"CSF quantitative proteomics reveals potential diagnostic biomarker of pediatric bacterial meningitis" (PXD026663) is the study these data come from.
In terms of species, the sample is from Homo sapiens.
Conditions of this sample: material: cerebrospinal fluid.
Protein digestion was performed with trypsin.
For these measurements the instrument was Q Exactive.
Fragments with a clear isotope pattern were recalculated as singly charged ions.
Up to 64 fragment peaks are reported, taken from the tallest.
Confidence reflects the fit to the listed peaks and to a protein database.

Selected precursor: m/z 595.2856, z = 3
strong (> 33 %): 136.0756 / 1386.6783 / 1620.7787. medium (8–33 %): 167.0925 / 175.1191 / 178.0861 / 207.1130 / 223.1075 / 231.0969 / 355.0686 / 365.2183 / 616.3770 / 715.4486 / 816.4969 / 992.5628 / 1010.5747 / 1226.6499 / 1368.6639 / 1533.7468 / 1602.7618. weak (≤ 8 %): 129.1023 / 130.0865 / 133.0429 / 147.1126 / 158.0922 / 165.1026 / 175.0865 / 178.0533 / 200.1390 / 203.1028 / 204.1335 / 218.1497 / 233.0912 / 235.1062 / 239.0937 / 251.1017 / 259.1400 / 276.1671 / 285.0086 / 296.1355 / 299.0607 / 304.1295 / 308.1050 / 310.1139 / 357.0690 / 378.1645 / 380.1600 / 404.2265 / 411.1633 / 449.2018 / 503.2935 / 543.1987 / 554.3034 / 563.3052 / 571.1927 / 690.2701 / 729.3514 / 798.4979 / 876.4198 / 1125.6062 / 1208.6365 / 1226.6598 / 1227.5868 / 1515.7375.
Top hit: YSFC(+57.02)TDH(+57.02)TVLVQTR
Assignment confidence: 0.90
Modified residues: carbamidomethylation on C4 and carbamidomethylation on H7 | Elemental formula: C77H118N22O25S | Monoisotopic mass: 1782.8359 Da | Precursor error: -0.5 ppm | Share of listed intensity explained: 77% | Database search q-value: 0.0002 | Protein match: Fibronectin (FN1, P02751) | Protein positions: 398-411 | Taxon: Homo sapiens | Order not shown by the fragments: none
Annotated peaks:
y1	175.12
y2	276.17
y3	404.23
y4	503.29
y5	616.38
y6	715.45
y7	816.50
y8	1010.57
y9	1125.61
y9++	563.31
y10	1226.65
y11	1386.68
y12	1533.75
y13	1620.78
b2	251.10
y1-NH3	158.09
y2-NH3	259.14
y8-H2O	992.56
y9-H2O++	554.30
y10-H2O	1208.64
y11-H2O	1368.66
y12-H2O	1515.74
y13-H2O	1602.76
b2-H2O	233.09
b3-H2O	380.16
a2	223.11
int. SF-CO	207.11
int. SF	235.11
int. H(+57.02)T	296.14
int. FC(+57.02)	308.11
int. DH(+57.02)	310.11
int. TDH(+57.02)	411.16
int. C(+57.02)TDH(+57.02)	571.19
imm. C(cam)	133.04
imm. Y	136.08